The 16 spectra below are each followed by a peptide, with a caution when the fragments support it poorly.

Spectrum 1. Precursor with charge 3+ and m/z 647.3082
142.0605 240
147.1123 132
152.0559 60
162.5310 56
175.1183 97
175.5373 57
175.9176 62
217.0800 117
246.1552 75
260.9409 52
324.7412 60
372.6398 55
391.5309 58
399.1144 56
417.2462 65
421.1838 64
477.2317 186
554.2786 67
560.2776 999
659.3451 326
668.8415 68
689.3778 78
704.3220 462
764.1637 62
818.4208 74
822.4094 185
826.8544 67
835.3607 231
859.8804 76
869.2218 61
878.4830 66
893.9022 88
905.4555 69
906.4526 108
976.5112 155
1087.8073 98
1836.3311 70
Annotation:
* 147.1123 = y1
* 477.2317 = y4
* 689.3778 = y6
* 704.3220 = b6
* 818.4208 = y7
* 835.3607 = b7
* 905.4555 = y8
* 906.4526 = y8 13C
* 976.5112 = y9
Sequence: SRETTEMQASEVLSENK with an M+1 precursor, probability 0.99
Backbone bonds with an ion: 8 of 16
Protein's organism: Caenorhabditis elegans
Precursor neutral mass: 1938.903 Da (M+1 peak)

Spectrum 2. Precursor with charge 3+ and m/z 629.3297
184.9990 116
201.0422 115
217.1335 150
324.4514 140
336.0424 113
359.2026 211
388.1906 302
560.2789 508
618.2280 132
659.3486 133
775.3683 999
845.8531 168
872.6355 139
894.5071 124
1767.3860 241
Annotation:
* 359.2026 = y3
* 388.1906 = y7 2+
* 775.3683 = y7
Sequence: IPLPTESTSALPFGDSPR with an M+1 precursor, probability 0.60; alternatively other, probability 0.40
Precursor neutral mass: 1884.967 Da (M+1 peak)

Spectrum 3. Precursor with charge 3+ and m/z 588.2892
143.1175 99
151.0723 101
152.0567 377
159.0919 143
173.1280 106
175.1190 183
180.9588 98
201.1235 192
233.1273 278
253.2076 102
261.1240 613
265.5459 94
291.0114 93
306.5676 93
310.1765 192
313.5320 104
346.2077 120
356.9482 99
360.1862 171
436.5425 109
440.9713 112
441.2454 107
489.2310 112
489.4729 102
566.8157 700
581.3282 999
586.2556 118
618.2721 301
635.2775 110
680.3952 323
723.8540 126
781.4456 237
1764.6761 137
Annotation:
* 173.1280 = int(TV-CO)
* 201.1235 = int(TV)
* 233.1273 = a2
* 261.1240 = b2
* 310.1765 = y2
* 360.1862 = b3
* 489.2310 = b4
* 581.3282 = y5
* 618.2721 = b5
* 680.3952 = y6
* 781.4456 = y7
Sequence: PYVEEYNSTVTGLYK, probability 0.99
Backbone bonds with an ion: 8 of 14
Protein's organism: Caenorhabditis elegans
Precursor neutral mass: 1761.846 Da

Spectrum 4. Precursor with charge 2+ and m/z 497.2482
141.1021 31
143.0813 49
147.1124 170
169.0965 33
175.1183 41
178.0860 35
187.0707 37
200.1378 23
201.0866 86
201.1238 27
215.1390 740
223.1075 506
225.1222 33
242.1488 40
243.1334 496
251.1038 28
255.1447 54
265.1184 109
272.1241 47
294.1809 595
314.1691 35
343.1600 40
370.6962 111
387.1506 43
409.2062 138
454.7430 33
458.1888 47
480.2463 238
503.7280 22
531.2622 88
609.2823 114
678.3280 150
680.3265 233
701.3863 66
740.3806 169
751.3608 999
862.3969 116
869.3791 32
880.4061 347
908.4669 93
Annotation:
* 143.0813 = int(AA)
* 147.1124 = y1
* 187.0707 = int(AD)
* 201.0866 = int(Q[Deamidated]A)
* 215.1390 = a2
* 225.1222 = b2-H2O
* 243.1334 = b2
* 272.1241 = int(Q[Deamidated]AA)
* 294.1809 = y2
* 314.1691 = b3
* 343.1600 = int(AAEA)
* 387.1506 = int(AEAD)
* 409.2062 = y3
* 480.2463 = y4
* 609.2823 = y5
* 680.3265 = y6
* 751.3608 = y7
* 862.3969 = y8-H2O
* 880.4061 = y8
Sequence: IQ[Deamidated]AAEADFK, probability 0.99
Backbone bonds with an ion: 8 of 8
Protein's organism: Caenorhabditis elegans
Precursor neutral mass: 992.482 Da

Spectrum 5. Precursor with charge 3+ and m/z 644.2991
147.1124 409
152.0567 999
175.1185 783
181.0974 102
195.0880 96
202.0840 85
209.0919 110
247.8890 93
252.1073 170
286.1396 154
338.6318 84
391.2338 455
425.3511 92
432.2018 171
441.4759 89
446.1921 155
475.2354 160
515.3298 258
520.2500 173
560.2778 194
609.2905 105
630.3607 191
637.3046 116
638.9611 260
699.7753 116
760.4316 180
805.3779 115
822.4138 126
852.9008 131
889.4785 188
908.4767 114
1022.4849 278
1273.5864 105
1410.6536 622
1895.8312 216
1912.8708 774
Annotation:
* 175.1185 = y1
* 209.0919 = b2-H2O
* 432.2018 = int(FFH)
* 446.1921 = b7-H2O 2+
* 515.3298 = y4
* 630.3607 = y5
* 637.3046 = y10 2+
* 699.7753 = b11-H2O 2+
* 852.9008 = y13 2+
* 1022.4849 = y8
* 1273.5864 = y10
* 1410.6536 = y11
Sequence: EPFFHGH[Carbamidomethyl]DNYDQLVR, probability 0.70; alternatively other, probability 0.30
Precursor neutral mass: 1929.875 Da

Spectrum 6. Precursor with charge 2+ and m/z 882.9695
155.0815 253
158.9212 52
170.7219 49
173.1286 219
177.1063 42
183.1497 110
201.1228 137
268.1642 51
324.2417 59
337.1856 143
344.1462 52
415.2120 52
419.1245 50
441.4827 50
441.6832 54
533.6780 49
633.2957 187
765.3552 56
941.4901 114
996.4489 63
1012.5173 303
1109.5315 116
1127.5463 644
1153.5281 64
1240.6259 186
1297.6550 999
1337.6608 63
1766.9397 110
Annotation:
* 155.0815 = b2
* 173.1286 = int(IS-CO)
* 201.1228 = int(IS)
* 268.1642 = b3
* 337.1856 = b4-H2O
* 941.4901 = y7
* 1012.5173 = y8
* 1109.5315 = y9-H2O
* 1127.5463 = y9
* 1240.6259 = y10
* 1297.6550 = y11
Sequence: GPISIGLN[Deamidated]ANTLQFYR, probability 0.90
Backbone bonds with an ion: 7 of 15
Protein's organism: Caenorhabditis elegans
Precursor neutral mass: 1763.924 Da

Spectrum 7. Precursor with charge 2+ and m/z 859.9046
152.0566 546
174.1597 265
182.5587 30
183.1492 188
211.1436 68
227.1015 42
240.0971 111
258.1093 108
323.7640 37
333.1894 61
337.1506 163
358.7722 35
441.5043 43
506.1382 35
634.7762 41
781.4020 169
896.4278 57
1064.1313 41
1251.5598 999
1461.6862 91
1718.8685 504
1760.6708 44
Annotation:
* 183.1492 = int(PL-CO)
* 211.1436 = int(PL)
* 227.1015 = int(PE)
* 240.0971 = b2-H2O
* 258.1093 = b2
* 333.1894 = y3
* 337.1506 = b3-H2O
* 781.4020 = y6
* 896.4278 = y7
* 1251.5598 = y10
Sequence: EQPLPEEN[Deamidated]YWVSAR, probability 0.90
Backbone bonds with an ion: 5 of 13
Protein's organism: Caenorhabditis elegans
Precursor neutral mass: 1717.795 Da

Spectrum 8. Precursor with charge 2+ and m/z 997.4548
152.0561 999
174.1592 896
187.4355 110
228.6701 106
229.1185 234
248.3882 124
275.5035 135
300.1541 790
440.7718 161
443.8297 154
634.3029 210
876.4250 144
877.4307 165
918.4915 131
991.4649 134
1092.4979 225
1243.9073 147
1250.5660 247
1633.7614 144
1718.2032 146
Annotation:
* 229.1185 = b2
* 300.1541 = b3
* 634.3029 = y5
* 876.4250 = y7
* 991.4649 = y8
* 1092.4979 = y9
* 1250.5660 = y11
Sequence: IDALSDESATN[Deamidated]EIGIEC[Carbamidomethyl]R, probability 0.90
Backbone bonds with an ion: 7 of 17
Protein's organism: Caenorhabditis elegans
Precursor neutral mass: 1992.895 Da

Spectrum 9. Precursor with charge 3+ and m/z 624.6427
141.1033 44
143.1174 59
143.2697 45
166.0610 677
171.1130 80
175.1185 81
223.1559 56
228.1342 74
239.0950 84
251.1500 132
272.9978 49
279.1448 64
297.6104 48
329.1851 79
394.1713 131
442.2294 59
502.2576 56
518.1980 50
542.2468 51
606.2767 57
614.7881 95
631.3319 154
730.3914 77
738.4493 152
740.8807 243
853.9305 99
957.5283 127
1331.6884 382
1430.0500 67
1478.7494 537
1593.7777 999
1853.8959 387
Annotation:
* 166.0610 = b1
* 175.1185 = y1
* 251.1500 = a2
* 279.1448 = b2
* 394.1713 = b3
* 502.2576 = y10 2+
* 853.9305 = y16 2+
* 1331.6884 = y13
* 1478.7494 = y14
* 1593.7777 = y15
Sequence: [Formyl]-HIDFSLQSPYGGGRPGR, probability 0.40; alternatively other, probability 0.60
Precursor neutral mass: 1870.906 Da

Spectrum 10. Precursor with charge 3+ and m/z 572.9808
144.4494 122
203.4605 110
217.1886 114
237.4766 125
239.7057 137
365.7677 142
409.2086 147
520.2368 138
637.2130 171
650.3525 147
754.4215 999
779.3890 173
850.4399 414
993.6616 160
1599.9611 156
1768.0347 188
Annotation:
* 409.2086 = y3
* 520.2368 = y4-NH3
* 650.3525 = y5
* 754.4215 = b7
* 779.3890 = y6
* 850.4399 = y7
Sequence: AQLRN[Deamidated]GLIAELQFDK, probability 0.80; alternatively AQ[Deamidated]LRNGLIAELQFDK, probability 0.05; alternatively other, probability 0.15
Protein's organism: Caenorhabditis elegans
Precursor neutral mass: 1715.921 Da

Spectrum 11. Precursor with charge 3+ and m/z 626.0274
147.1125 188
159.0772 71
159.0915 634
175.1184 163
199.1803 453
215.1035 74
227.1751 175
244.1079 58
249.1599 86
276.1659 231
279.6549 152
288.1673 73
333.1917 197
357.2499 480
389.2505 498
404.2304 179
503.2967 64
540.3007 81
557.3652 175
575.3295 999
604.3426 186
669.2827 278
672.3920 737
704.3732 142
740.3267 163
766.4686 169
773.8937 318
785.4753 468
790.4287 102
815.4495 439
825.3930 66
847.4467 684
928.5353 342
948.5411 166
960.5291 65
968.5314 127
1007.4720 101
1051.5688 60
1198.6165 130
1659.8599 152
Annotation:
* 147.1125 = y1
* 357.2499 = y3
* 557.3652 = b5
* 672.3920 = y6
* 785.4753 = y7
* 815.4495 = b7
* 928.5353 = b8
* 948.5411 = y8
Sequence: KITTLEEIYLN[Deamidated]SLPIK, probability 0.90
Backbone bonds with an ion: 7 of 15
Protein's organism: Caenorhabditis elegans
Precursor neutral mass: 1875.060 Da

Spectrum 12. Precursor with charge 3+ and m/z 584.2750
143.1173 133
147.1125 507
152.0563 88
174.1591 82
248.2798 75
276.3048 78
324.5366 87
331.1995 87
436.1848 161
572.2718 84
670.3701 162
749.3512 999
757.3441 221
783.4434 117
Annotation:
* 147.1125 = y1
* 436.1848 = y3
* 572.2718 = b5
* 749.3512 = y6
* 757.3441 = b7
Sequence: KNEAEANMIAELC[Carbamidomethyl]EK with an M+1 precursor, probability 0.80; alternatively other, probability 0.20
Precursor neutral mass: 1749.803 Da (M+1 peak)

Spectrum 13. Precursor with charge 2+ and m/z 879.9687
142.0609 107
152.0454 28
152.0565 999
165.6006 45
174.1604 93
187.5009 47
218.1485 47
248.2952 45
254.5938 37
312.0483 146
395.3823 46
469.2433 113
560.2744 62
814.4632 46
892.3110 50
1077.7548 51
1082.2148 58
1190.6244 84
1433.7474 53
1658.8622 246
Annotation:
* 218.1485 = y2
* 469.2433 = b5
* 814.4632 = y8
* 1190.6244 = y12
* 1433.7474 = y15
* 1658.8622 = y17
Sequence: VPQSGVSTSTPAIDLSAK with an M+1 precursor, probability 0.90
Backbone bonds with an ion: 6 of 17
Protein's organism: Caenorhabditis elegans
Precursor neutral mass: 1757.923 Da (M+1 peak)

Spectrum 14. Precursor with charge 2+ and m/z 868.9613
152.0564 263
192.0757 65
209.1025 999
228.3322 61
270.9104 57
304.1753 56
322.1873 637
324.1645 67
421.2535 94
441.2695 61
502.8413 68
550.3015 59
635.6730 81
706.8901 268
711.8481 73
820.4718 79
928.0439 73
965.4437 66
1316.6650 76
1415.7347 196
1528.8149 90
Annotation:
* 209.1025 = b2
* 304.1753 = b3-H2O
* 322.1873 = b3
* 421.2535 = b4
* 550.3015 = b5
* 1316.6650 = y12
* 1415.7347 = y13
* 1528.8149 = y14
Sequence: AHLVEIQVN[Deamidated]GGTIEQK, probability 0.70; alternatively AHLVEIQ[Deamidated]VNGGTIEQK, probability 0.10; alternatively AHLVEIQVNGGTIEQ[Deamidated]K, probability 0.10
The doubt is over which residue is modified.
Protein's organism: Caenorhabditis elegans
Precursor neutral mass: 1735.908 Da

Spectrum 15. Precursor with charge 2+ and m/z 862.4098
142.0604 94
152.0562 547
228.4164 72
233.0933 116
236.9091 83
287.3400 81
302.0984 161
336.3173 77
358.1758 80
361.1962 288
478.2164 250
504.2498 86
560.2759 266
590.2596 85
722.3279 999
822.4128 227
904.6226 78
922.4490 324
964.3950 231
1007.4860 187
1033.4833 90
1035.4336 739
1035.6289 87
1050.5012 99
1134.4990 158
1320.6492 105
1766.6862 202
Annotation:
* 478.2164 = y4
* 722.3279 = y6
* 922.4490 = y8
* 1033.4833 = y9-NH3
* 1050.5012 = y9
* 1320.6492 = y12
Sequence: AGSSTGNVQSLPFN[Deamidated]TDK, probability 0.80; alternatively other, probability 0.20
Precursor neutral mass: 1722.805 Da

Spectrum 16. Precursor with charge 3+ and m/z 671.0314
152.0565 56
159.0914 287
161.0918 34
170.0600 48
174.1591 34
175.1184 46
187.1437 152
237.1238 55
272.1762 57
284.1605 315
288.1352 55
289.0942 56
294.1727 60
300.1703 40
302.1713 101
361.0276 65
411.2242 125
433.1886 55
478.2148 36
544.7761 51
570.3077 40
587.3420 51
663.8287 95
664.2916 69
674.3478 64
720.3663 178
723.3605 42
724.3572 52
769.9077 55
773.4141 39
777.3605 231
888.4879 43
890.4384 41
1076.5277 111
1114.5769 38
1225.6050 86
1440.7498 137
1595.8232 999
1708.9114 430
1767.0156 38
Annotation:
* 161.0918 = a2
* 175.1184 = y1
* 284.1605 = b3-H2O
* 294.1727 = y6 2+
* 300.1703 = y3-NH3
* 302.1713 = b3
* 544.7761 = y11 2+
* 570.3077 = y6-NH3
* 587.3420 = y6
* 663.8287 = y13 2+
* 720.3663 = y14 2+
* 769.9077 = y15 2+
* 1225.6050 = y12
* 1595.8232 = y16
* 1708.9114 = y17
Sequence: STLLGVLTHSALDDGRGAAR with an M+1 precursor, probability 0.90
Backbone bonds with an ion: 9 of 19
Protein's organism: Caenorhabditis elegans
Precursor neutral mass: 2010.072 Da (M+1 peak)

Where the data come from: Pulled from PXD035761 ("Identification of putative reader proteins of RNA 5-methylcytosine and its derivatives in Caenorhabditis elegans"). Sample: Caenorhabditis elegans. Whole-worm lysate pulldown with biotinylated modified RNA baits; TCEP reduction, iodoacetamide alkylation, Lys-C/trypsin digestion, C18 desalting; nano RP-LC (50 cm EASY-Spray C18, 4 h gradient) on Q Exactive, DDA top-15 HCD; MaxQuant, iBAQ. Digestion of the proteins employed trypsin. Instrument used: Q Exactive. The peak lists were processed by MaxQuant, which moves fragments of known charge to their 1+ m/z.